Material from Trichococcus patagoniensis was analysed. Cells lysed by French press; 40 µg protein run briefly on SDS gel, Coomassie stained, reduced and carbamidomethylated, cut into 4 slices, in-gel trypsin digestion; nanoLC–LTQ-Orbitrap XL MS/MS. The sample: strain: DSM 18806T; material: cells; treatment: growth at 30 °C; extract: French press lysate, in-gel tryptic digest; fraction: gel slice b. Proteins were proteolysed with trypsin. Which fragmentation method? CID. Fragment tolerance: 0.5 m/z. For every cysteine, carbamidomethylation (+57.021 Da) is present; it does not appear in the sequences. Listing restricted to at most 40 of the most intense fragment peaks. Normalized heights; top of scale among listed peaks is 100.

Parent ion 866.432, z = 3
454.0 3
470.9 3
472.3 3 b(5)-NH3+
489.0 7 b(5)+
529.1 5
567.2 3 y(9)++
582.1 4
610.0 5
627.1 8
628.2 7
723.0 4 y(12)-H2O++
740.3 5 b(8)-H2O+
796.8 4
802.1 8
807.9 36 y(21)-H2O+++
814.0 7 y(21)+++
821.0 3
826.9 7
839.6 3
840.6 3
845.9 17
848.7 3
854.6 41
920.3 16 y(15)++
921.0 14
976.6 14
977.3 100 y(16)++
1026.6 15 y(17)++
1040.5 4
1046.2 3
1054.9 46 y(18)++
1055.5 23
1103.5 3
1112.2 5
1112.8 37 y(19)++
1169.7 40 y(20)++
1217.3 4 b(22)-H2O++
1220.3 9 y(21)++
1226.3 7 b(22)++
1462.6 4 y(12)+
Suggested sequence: TGTNDGVLTFEISEEIIKQEMDK 99%
Mods: none
Calculated monoisotopic mass: 2596.2578 Da
Explained intensity: 64%
Bonds covered: 10 of 22
Protein match: Trigger factor (tig, A0A2T5ILQ5)
Location: 8-30
Order not shown by the fragments: T1-G2, T9-E11, I12-E14, E15-D22